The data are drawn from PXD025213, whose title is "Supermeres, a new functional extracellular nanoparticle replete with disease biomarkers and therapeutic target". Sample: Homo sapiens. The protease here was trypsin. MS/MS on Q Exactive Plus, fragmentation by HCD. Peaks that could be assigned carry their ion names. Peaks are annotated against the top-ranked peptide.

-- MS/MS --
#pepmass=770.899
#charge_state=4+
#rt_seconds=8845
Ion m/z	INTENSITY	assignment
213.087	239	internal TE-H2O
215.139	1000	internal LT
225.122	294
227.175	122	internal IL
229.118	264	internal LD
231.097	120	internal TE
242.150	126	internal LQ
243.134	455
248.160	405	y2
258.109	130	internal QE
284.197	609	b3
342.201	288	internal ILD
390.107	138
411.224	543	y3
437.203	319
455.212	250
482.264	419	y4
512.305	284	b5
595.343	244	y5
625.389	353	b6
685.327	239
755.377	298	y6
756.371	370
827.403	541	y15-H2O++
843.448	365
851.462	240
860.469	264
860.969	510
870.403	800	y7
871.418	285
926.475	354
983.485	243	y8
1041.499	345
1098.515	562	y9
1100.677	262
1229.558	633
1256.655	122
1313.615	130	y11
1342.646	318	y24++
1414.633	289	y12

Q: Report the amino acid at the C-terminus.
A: Lysine (K)

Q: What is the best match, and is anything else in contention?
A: AVILDLLQEALTESGLTSQDIDC(cam)IAYTK (secure, 99%)

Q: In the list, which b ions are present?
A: b3, b5 and b6.

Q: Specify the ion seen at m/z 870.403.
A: m/z 870.403 is assigned as y7, that is, the last 7 residues (DCIAYTK), charge 1+.

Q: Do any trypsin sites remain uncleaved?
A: No, none.